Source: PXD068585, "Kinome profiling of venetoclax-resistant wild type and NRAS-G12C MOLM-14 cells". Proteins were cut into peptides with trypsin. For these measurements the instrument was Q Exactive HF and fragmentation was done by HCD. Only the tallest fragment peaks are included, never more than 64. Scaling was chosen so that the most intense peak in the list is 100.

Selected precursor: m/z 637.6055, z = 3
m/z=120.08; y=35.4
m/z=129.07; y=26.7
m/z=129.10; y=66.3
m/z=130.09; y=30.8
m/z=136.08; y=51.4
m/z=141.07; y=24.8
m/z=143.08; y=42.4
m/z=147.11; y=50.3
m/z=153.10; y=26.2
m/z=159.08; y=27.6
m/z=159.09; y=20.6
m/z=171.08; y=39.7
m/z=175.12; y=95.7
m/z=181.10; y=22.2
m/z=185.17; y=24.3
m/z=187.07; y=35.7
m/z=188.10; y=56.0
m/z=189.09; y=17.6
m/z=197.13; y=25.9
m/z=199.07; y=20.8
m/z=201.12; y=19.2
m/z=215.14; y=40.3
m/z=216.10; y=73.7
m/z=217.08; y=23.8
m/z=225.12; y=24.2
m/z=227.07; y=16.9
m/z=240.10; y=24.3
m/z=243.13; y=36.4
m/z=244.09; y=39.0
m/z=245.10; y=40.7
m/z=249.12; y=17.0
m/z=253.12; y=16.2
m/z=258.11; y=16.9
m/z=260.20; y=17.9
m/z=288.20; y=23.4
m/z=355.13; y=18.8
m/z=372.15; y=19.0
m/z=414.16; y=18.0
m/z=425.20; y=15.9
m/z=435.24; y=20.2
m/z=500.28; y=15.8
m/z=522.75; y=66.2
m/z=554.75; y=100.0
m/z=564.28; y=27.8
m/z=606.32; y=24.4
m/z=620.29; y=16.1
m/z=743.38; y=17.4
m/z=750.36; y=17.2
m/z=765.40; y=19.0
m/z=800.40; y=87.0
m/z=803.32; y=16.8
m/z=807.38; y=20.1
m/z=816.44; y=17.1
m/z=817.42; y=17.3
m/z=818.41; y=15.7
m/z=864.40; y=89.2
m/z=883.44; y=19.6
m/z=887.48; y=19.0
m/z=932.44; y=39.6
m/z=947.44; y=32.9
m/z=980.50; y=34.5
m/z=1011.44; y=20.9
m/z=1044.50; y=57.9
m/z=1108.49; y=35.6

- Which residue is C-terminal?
  It is arginine (R).

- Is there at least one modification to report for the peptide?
  Yes. On the peptide: oxidation on M9 and oxidation on M14.

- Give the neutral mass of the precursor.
  (m/z − 1.00728) × 3 = 1909.795 Da.

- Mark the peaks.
  - 175.12: y1 +R
- 288.20: y2 +I
- 435.24: y3 +M[+15.9949]
- 564.28: y4 +E
- 750.36: y5 +W
- 807.38: y6 +G
- 864.40: y7 +G
- 1011.44: y8 +M[+15.9949]
- 1108.49: y9 +P
- 554.75: y9++
- 216.10: b2 +NT
- 803.32: b7
- 500.28: y4-CH4SO
- 743.38: y6-CH4SO
- 800.40: y7-CH4SO
- 947.44: y8-CH4SO
- 1044.50: y9-CH4SO
- 522.75: y9-CH4SO++
- 199.07: b2-NH3
- 414.16: b4-H2O
- 188.10: a2
- 372.15: int(QDQ)
- 159.09: W immonium

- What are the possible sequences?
  1) NTSEQDQPM[+15.9949]GGWEM[+15.9949]IR	almost certain

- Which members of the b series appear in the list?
  b2 and b7.